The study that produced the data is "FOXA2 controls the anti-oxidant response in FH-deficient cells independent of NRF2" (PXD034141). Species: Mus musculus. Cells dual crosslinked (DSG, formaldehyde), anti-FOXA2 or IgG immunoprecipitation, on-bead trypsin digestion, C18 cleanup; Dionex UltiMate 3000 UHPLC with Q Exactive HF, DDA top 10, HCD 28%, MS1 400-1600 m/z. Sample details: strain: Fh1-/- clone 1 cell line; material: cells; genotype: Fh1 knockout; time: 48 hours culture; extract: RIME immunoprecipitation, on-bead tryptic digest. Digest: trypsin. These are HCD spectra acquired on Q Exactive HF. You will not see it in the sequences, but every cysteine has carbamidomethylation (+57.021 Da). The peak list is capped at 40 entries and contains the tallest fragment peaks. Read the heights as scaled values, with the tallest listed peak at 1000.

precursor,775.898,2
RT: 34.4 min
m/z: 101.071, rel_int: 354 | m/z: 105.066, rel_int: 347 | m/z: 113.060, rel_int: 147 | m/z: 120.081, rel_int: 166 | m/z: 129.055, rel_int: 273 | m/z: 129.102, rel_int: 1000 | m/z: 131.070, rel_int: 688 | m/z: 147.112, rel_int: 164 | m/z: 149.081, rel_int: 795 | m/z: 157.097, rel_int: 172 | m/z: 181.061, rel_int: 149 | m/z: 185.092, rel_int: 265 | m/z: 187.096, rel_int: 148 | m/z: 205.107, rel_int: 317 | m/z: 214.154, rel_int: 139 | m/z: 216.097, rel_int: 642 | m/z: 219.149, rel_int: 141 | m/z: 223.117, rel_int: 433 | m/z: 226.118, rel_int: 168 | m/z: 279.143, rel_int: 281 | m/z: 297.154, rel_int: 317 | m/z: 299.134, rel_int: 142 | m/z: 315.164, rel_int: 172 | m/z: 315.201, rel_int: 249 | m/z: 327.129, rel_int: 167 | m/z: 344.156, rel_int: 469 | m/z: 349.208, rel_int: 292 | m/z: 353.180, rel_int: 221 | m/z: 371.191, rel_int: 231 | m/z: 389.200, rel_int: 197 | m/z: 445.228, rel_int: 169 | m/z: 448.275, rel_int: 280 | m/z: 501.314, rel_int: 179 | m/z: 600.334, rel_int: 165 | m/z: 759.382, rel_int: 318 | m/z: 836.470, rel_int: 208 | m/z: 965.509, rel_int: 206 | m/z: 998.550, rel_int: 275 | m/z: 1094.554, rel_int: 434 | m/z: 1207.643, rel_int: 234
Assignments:
mz,ion
147.112,y1 +K
349.208,y3 +TT
448.275,y4 +V
836.470,y8
965.509,y9 +E
1094.554,y10 +E
1207.643,y11 +I
216.097,b2 +SQ
344.156,b3 +Q
129.102,y1-H2O
327.129,b3-NH3
353.180,internal-QIE-H2O
371.191,internal-QIE
389.200,internal-STTV
101.071,immonium Q
Top candidate: SQQIEESTTVVTTK, 99%
Modifications: none
Elemental formula: C64H111N17O27
Share of listed intensity explained: 44%
Cleavages seen: 8 of 13